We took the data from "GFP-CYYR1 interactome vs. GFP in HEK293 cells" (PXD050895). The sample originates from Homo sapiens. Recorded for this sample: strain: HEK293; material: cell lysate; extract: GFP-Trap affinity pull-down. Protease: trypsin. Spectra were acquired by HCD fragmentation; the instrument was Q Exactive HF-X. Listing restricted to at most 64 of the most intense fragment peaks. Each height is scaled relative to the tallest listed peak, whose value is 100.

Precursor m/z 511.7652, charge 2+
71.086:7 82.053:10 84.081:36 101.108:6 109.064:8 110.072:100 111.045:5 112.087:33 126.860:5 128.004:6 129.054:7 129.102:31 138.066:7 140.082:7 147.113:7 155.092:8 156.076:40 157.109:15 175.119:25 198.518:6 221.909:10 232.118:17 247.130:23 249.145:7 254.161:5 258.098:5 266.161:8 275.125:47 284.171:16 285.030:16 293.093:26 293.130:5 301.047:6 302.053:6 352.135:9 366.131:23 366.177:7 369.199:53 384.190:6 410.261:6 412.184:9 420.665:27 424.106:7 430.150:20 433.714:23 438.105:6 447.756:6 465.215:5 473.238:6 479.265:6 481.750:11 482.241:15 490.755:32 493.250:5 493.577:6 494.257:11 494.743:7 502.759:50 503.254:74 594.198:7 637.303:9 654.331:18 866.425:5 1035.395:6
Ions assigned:
mz,ion
175.119,y1 +R
369.199,y3 +HG
866.425,y7
433.714,y7²⁺
254.161,b2 +RP
410.261,b3 +R
654.331,b5 +ED
157.109,y1-H2O
637.303,b5-NH3
502.759,p-H2O²⁺
503.254,p-NH3²⁺
110.072,H immonium
112.087,R-NH3 immonium
Ranking:
#1 RPREDHGR - confident
Elemental formula: C40H67N19O13; Intensity explained: 40%; Cleavages seen: 5 of 7; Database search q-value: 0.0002; Protein: Heterogeneous nuclear ribonucleoprotein U (HNRNPU, Q00839); Protein positions: 248-255; Species: Homo sapiens